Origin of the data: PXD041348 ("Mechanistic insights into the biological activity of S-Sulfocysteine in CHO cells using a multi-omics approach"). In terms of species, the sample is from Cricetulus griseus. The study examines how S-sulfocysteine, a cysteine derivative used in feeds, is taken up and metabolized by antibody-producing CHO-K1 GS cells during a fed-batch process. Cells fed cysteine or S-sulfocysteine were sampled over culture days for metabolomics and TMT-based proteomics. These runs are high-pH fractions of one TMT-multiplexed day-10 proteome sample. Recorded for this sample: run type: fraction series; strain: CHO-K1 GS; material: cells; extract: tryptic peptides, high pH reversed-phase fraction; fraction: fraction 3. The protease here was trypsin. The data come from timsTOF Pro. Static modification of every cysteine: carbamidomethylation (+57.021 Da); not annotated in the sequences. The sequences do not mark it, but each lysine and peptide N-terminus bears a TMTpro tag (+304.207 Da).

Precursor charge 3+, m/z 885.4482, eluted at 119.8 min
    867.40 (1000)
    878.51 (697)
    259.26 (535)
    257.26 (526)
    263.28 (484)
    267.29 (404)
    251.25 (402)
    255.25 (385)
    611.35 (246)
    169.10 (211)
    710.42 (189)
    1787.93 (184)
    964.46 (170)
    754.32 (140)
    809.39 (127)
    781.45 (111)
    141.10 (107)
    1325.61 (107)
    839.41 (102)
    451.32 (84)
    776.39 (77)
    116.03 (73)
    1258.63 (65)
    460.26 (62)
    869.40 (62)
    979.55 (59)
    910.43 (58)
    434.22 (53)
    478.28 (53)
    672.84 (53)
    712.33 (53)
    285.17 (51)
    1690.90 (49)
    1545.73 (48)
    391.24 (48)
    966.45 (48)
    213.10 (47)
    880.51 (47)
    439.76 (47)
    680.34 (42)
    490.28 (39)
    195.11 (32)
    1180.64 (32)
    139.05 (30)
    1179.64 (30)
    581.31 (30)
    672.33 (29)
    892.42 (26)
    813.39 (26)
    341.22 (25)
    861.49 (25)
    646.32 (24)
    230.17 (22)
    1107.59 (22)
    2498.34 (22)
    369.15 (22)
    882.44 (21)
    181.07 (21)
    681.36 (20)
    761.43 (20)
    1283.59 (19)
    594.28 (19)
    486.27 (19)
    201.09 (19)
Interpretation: ECCLPPPVSMAETPAVCK (99%)
Calculated mass: 2653.3233 Da; Explained intensity: 42%; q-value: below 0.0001; Neutral mass: 2653.323 Da
Fragment annotation:
mz,ion
451.32,y1
611.35,y2
710.42,y3
781.45,y4
391.24,y4(2+)
878.51,y5
439.76,y5(2+)
979.55,y6
490.28,y6(2+)
1179.64,y8
1690.90,y13
1787.93,y14
594.28,b2
754.32,b3
867.40,b4
964.46,b5
581.31,y8-18(2+)
839.41,a4
195.11,internal PP
201.09,internal AE
1180.64,y8+i